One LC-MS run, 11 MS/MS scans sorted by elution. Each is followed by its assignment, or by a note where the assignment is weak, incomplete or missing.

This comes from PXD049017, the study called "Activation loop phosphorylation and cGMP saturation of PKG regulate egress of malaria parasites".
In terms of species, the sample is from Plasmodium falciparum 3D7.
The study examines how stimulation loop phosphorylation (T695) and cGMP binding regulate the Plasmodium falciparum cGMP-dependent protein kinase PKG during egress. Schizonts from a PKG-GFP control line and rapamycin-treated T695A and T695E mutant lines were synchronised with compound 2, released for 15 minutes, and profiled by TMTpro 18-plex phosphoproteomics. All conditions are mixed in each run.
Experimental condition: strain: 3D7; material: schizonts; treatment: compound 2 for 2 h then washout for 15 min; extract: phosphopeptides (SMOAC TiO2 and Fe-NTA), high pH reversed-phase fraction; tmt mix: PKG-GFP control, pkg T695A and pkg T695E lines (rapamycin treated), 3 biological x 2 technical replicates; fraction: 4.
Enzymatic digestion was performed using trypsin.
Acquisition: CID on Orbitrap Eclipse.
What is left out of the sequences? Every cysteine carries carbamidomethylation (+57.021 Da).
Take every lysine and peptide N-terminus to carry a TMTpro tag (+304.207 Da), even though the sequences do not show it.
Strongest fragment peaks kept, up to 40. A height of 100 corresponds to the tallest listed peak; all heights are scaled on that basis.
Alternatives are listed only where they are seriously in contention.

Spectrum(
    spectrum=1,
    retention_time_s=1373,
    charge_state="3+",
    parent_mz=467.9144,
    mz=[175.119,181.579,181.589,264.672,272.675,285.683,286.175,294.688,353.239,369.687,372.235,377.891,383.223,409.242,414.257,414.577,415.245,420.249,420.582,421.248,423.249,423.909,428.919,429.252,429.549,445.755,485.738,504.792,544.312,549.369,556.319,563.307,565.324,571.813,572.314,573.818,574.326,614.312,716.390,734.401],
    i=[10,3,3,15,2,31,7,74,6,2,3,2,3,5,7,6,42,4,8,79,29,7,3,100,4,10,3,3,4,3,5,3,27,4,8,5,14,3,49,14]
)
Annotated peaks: nothing assigned
Rank 1: unassigned
Precursor neutral mass: 1400.721 Da

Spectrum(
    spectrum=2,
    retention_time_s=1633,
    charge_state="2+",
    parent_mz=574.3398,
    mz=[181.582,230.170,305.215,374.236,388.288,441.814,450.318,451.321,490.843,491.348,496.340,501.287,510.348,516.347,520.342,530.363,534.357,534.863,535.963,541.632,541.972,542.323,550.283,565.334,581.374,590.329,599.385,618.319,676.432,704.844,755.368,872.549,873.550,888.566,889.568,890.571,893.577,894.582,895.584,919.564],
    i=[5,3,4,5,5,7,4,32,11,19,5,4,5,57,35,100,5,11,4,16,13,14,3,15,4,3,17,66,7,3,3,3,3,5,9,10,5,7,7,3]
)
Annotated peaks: nothing assigned
Rank 1: unidentified
Precursor neutral mass: 1146.665 Da

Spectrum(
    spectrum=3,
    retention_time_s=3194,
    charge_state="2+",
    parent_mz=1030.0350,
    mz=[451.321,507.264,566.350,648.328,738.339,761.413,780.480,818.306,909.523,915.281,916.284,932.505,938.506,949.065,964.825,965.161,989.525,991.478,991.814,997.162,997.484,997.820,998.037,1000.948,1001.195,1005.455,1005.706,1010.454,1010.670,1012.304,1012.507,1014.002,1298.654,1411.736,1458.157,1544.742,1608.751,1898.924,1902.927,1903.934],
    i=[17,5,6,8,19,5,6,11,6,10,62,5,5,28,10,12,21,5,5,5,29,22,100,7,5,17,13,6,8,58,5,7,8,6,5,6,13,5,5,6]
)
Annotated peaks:
- y1 +K, 451.321
- y2 +D, 566.350
- y4 +TI, 780.480
- y5 +E, 909.523
- b11, 1608.751
- precursor-CH4SO++, 998.037
Rank 1: ENNNM[+15.9949]NIETIDK - 0.85
Chemical formula: C73[13C]14H145N19[15N]4O31S; Mass error: +0.3 ppm; Matched intensity: 25%; Precursor neutral mass: 2058.055 Da

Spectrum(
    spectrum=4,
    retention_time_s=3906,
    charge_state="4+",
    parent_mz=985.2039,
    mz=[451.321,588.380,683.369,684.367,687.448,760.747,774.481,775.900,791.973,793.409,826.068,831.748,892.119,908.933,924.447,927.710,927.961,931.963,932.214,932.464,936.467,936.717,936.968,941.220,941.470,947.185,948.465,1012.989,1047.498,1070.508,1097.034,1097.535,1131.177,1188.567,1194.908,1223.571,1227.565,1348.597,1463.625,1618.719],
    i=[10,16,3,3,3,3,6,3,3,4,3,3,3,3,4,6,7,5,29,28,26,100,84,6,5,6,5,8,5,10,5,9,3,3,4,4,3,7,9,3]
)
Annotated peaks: nothing assigned
Rank 1: unidentified
Precursor neutral mass: 3936.786 Da

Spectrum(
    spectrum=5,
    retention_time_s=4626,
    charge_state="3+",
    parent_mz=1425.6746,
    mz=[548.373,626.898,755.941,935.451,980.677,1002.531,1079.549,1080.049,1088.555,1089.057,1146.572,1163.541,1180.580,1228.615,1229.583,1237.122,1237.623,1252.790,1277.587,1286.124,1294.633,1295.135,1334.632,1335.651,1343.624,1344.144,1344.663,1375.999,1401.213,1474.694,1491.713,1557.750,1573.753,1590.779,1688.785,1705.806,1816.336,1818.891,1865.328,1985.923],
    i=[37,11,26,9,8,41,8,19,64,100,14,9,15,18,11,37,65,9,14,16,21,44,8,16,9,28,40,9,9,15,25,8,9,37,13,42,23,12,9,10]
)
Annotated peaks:
- y3 +PKK, 980.677
- b7, 1163.541
- b14, 1985.923
- y12-NH3++, 1079.549
- y12-NH3++ isotope, 1080.049
Rank 1: NQDDRTEHQVDDNNDS[+79.9663]DYLQIES[+79.9663]VPKK - 0.25; or NQDDRTEHQVDDNNDS[+79.9663]DY[+79.9663]LQIESVPKK - 0.10; or NQDDRT[+79.9663]EHQVDDNNDS[+79.9663]DYLQIESVPKK - 0.10; or NQDDRTEHQVDDNNDSDY[+79.9663]LQIES[+79.9663]VPKK - 0.05
The site of the modification is ambiguous.
Precursor neutral mass: 4274.002 Da

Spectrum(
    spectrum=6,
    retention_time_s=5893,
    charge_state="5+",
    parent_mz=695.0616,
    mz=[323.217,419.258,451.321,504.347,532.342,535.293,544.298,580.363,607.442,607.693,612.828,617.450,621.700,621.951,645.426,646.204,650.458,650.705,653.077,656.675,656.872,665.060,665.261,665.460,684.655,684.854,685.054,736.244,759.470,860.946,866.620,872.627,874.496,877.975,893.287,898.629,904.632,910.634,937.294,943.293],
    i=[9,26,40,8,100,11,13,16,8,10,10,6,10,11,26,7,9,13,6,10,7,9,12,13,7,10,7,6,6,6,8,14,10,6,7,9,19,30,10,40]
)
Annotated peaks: nothing assigned
Rank 1: no reliable match
Precursor neutral mass: 3470.272 Da

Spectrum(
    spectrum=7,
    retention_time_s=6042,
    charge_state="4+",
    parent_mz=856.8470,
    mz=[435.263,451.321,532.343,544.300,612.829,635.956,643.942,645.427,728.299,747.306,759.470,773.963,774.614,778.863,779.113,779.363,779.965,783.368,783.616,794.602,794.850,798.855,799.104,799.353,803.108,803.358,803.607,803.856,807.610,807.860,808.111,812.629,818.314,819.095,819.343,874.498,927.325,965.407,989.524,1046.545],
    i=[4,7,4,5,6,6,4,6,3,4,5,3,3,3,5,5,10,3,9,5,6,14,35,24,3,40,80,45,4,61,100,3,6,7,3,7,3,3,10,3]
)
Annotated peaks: nothing assigned
Rank 1: no reliable match
Precursor neutral mass: 3423.359 Da

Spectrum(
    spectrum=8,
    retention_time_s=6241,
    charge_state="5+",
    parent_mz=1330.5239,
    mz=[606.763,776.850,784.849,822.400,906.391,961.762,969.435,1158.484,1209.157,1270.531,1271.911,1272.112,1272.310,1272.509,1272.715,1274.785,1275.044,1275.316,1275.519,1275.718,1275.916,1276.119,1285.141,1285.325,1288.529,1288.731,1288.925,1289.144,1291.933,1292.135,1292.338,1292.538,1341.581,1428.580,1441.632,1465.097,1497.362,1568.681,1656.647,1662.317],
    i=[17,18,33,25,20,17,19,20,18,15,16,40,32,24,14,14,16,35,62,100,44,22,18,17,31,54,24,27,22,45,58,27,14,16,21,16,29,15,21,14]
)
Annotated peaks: nothing assigned
Rank 1: no confident match
Precursor neutral mass: 6647.583 Da

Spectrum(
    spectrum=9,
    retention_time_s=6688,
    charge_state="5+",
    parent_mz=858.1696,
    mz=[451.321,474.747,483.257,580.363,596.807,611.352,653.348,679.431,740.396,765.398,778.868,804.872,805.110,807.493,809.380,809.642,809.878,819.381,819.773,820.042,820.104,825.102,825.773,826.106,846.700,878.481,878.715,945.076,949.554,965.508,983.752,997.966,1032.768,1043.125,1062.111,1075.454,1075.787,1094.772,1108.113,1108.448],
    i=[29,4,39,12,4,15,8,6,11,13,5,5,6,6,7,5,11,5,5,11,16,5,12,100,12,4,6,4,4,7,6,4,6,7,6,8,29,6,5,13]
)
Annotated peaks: nothing assigned
Rank 1: no peptide assigned
Precursor neutral mass: 4285.812 Da

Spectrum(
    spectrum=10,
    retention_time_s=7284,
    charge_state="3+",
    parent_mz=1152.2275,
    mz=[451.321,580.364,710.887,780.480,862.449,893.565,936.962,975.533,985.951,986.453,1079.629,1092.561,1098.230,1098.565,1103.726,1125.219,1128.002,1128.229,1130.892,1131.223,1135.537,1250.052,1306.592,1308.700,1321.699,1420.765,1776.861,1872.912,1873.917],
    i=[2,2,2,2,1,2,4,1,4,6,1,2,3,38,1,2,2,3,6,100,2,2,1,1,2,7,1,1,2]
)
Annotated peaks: nothing assigned
Rank 1: no reliable match
Precursor neutral mass: 3453.661 Da

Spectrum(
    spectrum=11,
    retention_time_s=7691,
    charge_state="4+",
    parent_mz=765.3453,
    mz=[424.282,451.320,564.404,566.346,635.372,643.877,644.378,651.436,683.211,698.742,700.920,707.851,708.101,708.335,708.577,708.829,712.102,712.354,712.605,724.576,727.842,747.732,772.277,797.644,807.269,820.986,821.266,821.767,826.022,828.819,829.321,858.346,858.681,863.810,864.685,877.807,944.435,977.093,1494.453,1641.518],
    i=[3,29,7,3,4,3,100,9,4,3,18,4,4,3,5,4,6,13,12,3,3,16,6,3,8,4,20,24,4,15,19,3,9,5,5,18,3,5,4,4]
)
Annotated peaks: nothing assigned
Rank 1: not identified
Precursor neutral mass: 3057.352 Da